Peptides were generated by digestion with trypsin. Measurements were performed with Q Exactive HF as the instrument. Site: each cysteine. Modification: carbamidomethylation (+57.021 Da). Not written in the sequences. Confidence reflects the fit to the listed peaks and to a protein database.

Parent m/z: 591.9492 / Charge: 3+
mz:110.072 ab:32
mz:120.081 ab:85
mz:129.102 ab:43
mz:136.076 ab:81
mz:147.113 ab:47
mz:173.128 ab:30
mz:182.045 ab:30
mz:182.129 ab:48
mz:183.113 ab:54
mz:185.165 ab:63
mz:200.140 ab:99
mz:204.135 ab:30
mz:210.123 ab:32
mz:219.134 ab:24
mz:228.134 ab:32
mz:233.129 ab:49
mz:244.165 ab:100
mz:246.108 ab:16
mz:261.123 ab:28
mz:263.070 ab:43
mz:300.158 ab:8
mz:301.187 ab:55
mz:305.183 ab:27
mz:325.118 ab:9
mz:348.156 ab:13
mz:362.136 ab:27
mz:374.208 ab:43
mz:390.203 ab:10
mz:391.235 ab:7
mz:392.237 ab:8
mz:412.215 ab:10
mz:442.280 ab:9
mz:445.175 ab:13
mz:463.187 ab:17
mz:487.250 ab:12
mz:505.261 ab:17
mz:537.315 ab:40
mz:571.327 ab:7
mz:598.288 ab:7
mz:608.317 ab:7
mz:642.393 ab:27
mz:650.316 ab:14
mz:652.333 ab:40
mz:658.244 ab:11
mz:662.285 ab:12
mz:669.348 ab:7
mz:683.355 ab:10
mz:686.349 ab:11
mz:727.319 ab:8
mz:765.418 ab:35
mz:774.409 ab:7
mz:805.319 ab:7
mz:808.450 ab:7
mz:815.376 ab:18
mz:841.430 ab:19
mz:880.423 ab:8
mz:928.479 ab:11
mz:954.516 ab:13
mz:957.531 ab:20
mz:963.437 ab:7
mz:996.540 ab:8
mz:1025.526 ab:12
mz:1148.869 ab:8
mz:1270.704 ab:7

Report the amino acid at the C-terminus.
K, lysine.

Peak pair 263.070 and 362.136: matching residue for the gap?
The separation is 99.066, consistent with valine (V) at residue mass 99.068.

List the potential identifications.
DM[Oxidation]VTQASPYLFEATGK (0.99)

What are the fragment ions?
imm F at 120.081 | imm Y at 136.076 | y1 at 147.113 | y7-H2O++ at 374.208 | y1-H2O at 129.102 | b2 at 263.070 | y6 at 652.333 | y7 at 765.418 | y2 at 204.135 | b3 at 362.136 | y3 at 305.183 | y5 at 505.261 | b4 at 463.187 | internal-PYLFE at 650.316 | b4-H2O at 445.175 | internal-M[Oxidation]VT at 348.156 | y9 at 1025.526 | b6 at 662.285 | y5-H2O at 487.250 | y8 at 928.479 | internal-LFE at 390.203 | b6-CH4SO at 598.288